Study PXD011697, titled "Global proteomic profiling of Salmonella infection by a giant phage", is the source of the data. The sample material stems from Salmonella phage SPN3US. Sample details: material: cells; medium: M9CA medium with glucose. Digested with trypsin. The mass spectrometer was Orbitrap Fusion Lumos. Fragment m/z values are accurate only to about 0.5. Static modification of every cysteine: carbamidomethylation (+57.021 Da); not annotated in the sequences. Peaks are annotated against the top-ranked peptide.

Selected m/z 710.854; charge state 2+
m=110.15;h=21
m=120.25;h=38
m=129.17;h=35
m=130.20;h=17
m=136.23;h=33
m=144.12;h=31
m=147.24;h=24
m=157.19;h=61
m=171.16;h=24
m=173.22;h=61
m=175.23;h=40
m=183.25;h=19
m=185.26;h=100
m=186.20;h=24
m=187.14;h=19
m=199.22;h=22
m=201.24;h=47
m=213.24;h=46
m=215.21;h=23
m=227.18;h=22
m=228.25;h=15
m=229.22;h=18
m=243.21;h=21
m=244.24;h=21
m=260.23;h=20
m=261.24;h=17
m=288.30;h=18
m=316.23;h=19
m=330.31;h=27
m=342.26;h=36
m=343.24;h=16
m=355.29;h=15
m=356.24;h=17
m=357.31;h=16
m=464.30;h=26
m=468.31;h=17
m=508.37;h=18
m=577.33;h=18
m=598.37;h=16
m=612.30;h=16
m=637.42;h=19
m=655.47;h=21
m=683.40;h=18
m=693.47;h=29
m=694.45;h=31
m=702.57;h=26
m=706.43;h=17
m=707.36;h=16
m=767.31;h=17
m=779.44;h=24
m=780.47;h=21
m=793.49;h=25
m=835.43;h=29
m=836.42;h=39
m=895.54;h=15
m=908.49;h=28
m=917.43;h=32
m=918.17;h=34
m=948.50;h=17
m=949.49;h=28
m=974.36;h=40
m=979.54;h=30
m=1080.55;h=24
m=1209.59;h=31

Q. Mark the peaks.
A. 175.23 -> y1; 464.30 -> y4; 577.33 -> y5; 706.43 -> y6; 835.43 -> y7; 948.50 -> y8; 213.24 -> b2; 342.26 -> b3; 157.19 -> y1-H2O; 185.26 -> a2

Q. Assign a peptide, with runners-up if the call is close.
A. IVEMLEELSSDR [near certain, 99%]

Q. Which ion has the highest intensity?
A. The ion a2 gives the peak at m/z 185.26; it corresponds to the first 2 residues (IV), charge 1+, minus CO.

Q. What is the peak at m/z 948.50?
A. That peak, m/z 948.50, is y8: the last 8 residues (LEELSSDR), charge 1+.

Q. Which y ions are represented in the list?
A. y1, y4, y5, y6, y7 and y8.

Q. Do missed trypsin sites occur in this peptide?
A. There are none.